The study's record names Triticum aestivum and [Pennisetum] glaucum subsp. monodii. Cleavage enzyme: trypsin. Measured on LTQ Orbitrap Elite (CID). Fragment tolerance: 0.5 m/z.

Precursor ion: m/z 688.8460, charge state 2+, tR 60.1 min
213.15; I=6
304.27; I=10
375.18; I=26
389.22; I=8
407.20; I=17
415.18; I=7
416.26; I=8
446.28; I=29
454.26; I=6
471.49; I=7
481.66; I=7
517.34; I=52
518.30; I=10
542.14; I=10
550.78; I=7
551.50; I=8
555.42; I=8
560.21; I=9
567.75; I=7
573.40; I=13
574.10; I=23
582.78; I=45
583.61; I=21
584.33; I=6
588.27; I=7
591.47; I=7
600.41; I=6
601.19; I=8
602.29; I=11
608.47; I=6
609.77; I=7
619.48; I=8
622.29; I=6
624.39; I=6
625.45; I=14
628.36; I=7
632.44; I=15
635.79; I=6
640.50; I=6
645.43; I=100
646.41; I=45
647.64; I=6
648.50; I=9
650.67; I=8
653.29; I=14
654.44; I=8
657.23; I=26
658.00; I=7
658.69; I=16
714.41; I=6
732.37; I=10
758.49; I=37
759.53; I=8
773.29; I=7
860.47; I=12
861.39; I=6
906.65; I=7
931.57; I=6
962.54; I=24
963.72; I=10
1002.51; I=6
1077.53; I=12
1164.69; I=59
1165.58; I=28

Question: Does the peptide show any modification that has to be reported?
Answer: Yes, specifically oxidation on M6.

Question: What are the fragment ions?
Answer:
  213.15 b(2)
  304.27 y(2)
  375.18 y(3)
  415.18 b(4)
  446.28 y(4)
  454.26 b(5)-H2O
  517.34 y(5)
  518.30 y(5) iso1
  582.78 y(11)²⁺
  619.48 b(6)
  628.36 y(6)-NH3
  632.44 y(12)²⁺
  645.43 y(6)
  646.41 y(6) iso1
  714.41 b(7)-H2O
  732.37 b(7)
  758.49 y(7)
  759.53 y(7) iso1
  860.47 b(8)
  861.39 b(8) iso1
  931.57 b(9)
  962.54 y(9)
  963.72 y(9) iso1
  1002.51 b(10)
  1077.53 y(10)
  1164.69 y(11)
  1165.58 y(11) iso1

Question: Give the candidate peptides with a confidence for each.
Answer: IVSDGM[+15.9949]LQAAAER (near certain)

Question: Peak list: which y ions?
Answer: y2, y3, y4, y5, y6, y7, y9, y10, y11 and y12.

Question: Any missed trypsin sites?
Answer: There are none.